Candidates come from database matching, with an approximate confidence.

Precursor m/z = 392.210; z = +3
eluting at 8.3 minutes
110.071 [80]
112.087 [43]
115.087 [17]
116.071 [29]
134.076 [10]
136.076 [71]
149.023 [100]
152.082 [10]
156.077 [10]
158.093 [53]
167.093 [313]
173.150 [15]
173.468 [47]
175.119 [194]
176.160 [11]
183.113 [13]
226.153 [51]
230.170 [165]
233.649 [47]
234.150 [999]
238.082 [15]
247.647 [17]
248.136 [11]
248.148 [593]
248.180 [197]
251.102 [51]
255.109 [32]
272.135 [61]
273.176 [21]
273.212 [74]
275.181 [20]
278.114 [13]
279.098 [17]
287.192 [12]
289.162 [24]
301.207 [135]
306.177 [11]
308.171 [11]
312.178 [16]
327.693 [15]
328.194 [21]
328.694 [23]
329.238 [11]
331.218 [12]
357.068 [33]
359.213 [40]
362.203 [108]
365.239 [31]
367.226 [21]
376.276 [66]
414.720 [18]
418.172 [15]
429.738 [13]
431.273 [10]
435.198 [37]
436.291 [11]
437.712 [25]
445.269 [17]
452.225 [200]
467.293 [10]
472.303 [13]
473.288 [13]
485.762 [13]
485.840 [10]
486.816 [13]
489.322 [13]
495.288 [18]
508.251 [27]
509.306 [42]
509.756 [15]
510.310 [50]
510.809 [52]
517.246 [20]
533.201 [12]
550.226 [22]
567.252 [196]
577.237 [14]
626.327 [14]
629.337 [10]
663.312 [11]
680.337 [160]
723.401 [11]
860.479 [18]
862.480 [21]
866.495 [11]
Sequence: (tmt)-AH(cam)IDYNR 90%
Mods: a TMT 6/10/11-plex tag on the N-terminus and carbamidomethylation on H2
Explained intensity: 46%
Cleavages seen: 6 of 6
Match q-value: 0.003
Source protein: Phosphoenolpyruvate carboxykinase (ATP) (CTHT_0044390, G0S935)
Neutral mass: 1173.608 Da
Assigned peaks: imm(H) 110.07, imm(R-17) 112.09, imm(Y) 136.08, y1-17 158.09, y1 175.12, intact tag 230.17, b2(2+) 248.15, internal DY-28 251.10, y2-17 272.14, a1 273.21, internal YN 278.11, internal DY 279.10, y2 289.16, b1 301.21, internal H(cam)I 308.17, b4(2+) 362.20, y3-17 435.20, y6(2+) 437.71, y3 452.23, a2 467.29, b2 495.29, y4-17 550.23, y4 567.25, y5-17 663.31, y5 680.34, b4 723.40

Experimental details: Sample origin: Thermochaetoides thermophila. Recorded for this sample: strain: CGMCC 3.17990; material: mycelium; medium: CCM medium; time: 3 days growth; temperature: 30, 50 and 55 °C mixed in one TMT set; fraction: 15. Peptides were produced with trypsin as the protease. Fragmentation by HCD; spectra measured on Q Exactive Plus.